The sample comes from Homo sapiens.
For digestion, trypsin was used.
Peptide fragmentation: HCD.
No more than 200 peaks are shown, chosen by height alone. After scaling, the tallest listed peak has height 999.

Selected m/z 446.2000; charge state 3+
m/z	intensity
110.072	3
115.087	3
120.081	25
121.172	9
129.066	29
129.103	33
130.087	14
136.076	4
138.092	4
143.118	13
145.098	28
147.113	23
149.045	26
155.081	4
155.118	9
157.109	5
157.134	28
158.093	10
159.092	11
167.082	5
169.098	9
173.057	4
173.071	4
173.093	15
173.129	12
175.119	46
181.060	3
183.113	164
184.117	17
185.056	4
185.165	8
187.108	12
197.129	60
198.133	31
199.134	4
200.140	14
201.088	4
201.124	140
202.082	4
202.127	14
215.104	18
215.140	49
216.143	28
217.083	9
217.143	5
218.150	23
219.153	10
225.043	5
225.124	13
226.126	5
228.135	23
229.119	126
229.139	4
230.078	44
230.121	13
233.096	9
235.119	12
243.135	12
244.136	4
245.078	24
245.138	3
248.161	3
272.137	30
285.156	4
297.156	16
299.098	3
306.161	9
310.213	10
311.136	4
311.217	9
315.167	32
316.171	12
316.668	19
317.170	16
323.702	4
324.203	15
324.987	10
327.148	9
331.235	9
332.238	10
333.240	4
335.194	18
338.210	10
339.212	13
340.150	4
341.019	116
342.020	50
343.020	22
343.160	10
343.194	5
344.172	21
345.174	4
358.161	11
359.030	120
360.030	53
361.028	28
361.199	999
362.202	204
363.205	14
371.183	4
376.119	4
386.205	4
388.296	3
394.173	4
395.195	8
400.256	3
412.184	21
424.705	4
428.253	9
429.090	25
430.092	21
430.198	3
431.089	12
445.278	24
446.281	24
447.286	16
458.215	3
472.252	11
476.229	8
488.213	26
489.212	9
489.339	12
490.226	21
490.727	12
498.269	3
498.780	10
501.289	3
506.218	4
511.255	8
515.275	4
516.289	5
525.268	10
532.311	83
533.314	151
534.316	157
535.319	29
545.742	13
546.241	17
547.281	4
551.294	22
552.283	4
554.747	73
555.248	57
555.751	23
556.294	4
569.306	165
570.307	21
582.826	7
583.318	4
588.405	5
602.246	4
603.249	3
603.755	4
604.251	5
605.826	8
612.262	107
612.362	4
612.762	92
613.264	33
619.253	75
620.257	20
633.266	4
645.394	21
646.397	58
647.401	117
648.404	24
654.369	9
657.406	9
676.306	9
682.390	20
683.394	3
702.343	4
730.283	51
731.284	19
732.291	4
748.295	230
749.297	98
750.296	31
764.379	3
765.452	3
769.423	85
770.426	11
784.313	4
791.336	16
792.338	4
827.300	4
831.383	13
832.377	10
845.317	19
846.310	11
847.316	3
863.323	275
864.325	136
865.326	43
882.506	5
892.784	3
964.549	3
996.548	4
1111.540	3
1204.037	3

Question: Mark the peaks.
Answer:
mz,ion
157.109,y1-H2O
158.093,y1-NH3
159.092,immonium W
175.119,y1
201.124,a2
202.127,a2 isotope
229.119,b2
230.121,b2 isotope
316.668,y4^2
317.170,y4^2 isotope
340.150,b3-H2O
344.172,y2-NH3
345.174,y2-NH3 isotope
358.161,b3
361.199,y2
362.202,y2 isotope
363.205,y2 2nd isotope
376.119,internal DEM
424.705,y6^2
458.215,y3-H2O
476.229,y3
488.213,internal TDRD
489.212,internal TDRD isotope
490.226,y7^2
490.727,y7^2 isotope
545.742,y8-H2O^2
546.241,y8-H2O^2 isotope
554.747,y8^2
555.248,y8^2 isotope
555.751,y8^2 2nd isotope
612.262,y9^2
612.762,y9^2 isotope
613.264,y9^2 2nd isotope
831.383,y6-NH3

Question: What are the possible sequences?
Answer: LDEMTDRDWR
Confidence in the match: high
Could also be: none in contention